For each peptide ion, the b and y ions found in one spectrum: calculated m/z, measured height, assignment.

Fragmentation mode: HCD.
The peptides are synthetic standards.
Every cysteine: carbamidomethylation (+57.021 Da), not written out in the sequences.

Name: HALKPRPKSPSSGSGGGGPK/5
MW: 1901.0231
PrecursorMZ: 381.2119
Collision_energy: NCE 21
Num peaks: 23
147.11 105 y1
151.10 117 y3^2
179.61 427 y4^2
208.12 538 y5^2
209.10 90 b2
236.63 234 y6^2
244.17 455 y2
280.15 139 y7^2
301.19 515 y3
339.21 69 b9^3
352.22 74 b6^2
358.21 999 y4
400.57 89 b11^3
415.23 469 y5
429.58 79 b12^3
448.59 470 b13^3
472.25 658 y6
477.60 512 b14^3
496.61 820 b15^3
515.61 295 b16^3
534.62 180 b17^3
559.28 60 y7
672.38 108 b13^2

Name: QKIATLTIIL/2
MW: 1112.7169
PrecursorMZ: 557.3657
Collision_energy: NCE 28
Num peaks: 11
132.10 305 y1
245.19 742 y2
257.16 24 b2
378.73 213 b7^2
435.28 248 b8^2
441.28 36 b4
491.82 44 b9^2
542.33 23 b5
655.41 85 b6
756.46 572 b7
869.55 999 b8

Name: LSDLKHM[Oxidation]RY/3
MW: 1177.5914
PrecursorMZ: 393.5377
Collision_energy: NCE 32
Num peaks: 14
182.08 185 y1
201.12 265 b2
311.64 142 y4^2
316.15 74 b3
338.18 113 y2
375.69 255 y5^2
421.22 411 b7^2
432.23 521 y6^2
485.22 268 y3
489.74 182 y7^2
533.26 915 y8^2
622.28 999 y4
750.37 205 y5
863.46 45 y6

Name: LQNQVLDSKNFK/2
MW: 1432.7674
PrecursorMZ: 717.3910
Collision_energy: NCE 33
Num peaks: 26
147.11 154 y1
242.15 999 b2
294.18 167 y2
356.19 210 b3
408.22 288 y3
426.23 44 y7^2
475.77 11 y8^2
484.25 195 b4
536.32 104 y4
539.80 20 y9^2
583.32 102 b5
596.82 181 y10^2
623.35 437 y5
644.34 41 b11^2
660.85 57 y11^2
696.40 16 b6
738.38 330 y6
811.43 12 b7
851.46 583 y7
950.53 335 y8
1026.56 5 b9
1078.59 85 y9
1140.60 20 b10
1192.63 355 y10
1287.67 16 b11
1320.69 5 y11

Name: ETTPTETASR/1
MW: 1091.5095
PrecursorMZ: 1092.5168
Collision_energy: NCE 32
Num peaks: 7
175.12 627 y1
333.19 174 y3
429.20 400 b4
434.24 999 y4
563.28 126 y5
761.38 339 y7
963.47 920 y9

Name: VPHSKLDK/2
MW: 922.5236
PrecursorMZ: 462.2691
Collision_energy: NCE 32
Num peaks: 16
147.11 200 y1
197.13 102 b2
262.14 102 y2
334.19 50 b3
364.21 709 y6^2
375.22 98 y3
389.22 17 b7^2
412.73 999 y7^2
421.22 4 b4
503.32 67 y4
549.31 6 b5
590.35 377 y5
662.40 7 b6
727.41 419 y6
777.43 46 b7
824.46 146 y7

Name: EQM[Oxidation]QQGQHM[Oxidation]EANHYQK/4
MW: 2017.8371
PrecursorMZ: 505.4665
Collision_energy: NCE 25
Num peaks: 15
258.11 62 b2
275.17 14 y2
288.15 17 y4^2
380.69 19 y6^2
391.84 52 y9^3
438.23 40 y3
453.54 888 y11^3
492.20 63 b8^2
496.22 350 y12^3
518.73 39 y8^2
538.91 452 y13^3
587.26 119 y9^2
587.92 999 y14^3
679.80 94 y11^2
743.83 54 y12^2

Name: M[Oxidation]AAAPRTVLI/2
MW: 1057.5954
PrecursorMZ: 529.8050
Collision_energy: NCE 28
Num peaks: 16
132.10 274 y1
219.08 720 b2
245.19 274 y2
290.12 427 b3
358.18 57 b7^2
361.15 163 b4
407.72 328 b8^2
464.26 164 b9^2
601.40 21 y5
698.46 856 y6
715.36 45 b7
769.49 734 y7
814.42 610 b8
840.53 999 y8
911.57 244 y9
927.51 359 b9

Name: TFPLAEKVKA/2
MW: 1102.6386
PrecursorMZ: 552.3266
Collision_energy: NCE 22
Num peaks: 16
218.15 14 y2
249.12 151 b2
317.22 5 y3
346.18 7 b3
428.27 999 y8^2
445.31 8 y4
459.26 6 b4
501.80 24 y9^2
507.80 23 b9^2
574.36 10 y5
645.39 27 y6
659.34 5 b6
758.48 16 y7
787.43 4 b7
855.53 273 y8
886.50 19 b8

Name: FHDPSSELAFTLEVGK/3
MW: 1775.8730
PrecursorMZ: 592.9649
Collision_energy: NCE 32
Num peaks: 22
147.11 68 y1
204.13 199 y2
285.13 152 b2
303.20 289 y3
397.23 54 y7^2
400.16 260 b3
400.66 50 b7^2
432.25 214 y4
457.21 72 b8^2
492.72 48 b9^2
497.21 19 b4
545.33 372 y5
584.25 82 b5
646.38 630 y6
671.28 89 b6
793.45 804 y7
800.32 999 b7
864.48 496 y8
913.41 364 b8
977.57 85 y9
984.44 320 b9
1131.51 31 b10

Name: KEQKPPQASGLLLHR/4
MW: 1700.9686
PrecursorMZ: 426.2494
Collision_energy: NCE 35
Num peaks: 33
156.59 119 y2^2
175.12 445 y1
213.13 123 y3^2
258.14 40 b2
269.68 71 y4^2
306.18 12 b5^2
312.18 750 y2
326.22 14 y5^2
354.71 13 b6^2
386.20 58 b3
396.90 14 y11^3
398.25 22 y7^2
418.73 24 b7^2
425.26 999 y3
433.76 12 y8^2
454.25 12 b8^2
497.77 11 b9^2
514.30 56 b4
526.28 181 b10^2
538.35 354 y4
546.32 73 y10^2
582.82 107 b11^2
594.85 130 y11^2
708.45 75 y6
764.44 14 b14^2
795.48 95 y7
836.46 13 b7
866.52 90 y8
907.50 16 b8
994.58 21 y9
1051.55 26 b10
1091.63 22 y10
1164.64 18 b11

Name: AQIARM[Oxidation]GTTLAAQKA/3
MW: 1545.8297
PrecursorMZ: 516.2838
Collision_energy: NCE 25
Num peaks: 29
200.10 455 b2
218.15 59 y2
244.65 13 y5^2
301.19 24 y6^2
313.19 62 b3
344.18 6 b6^2
346.21 25 y3
351.71 24 y7^2
372.69 9 b7^2
384.22 15 b4
417.25 107 y4
423.22 43 b8^2
473.74 60 b9^2
488.28 249 y5
530.28 36 b10^2
565.80 41 b11^2
582.31 59 y11^2
601.37 92 y6
617.83 378 y12^2
674.37 999 y13^2
702.41 73 y7
738.40 22 y14^2
744.38 11 b7
803.46 8 y8
845.43 37 b8
860.48 13 y9
946.48 42 b9
1059.56 6 b10
1130.60 16 b11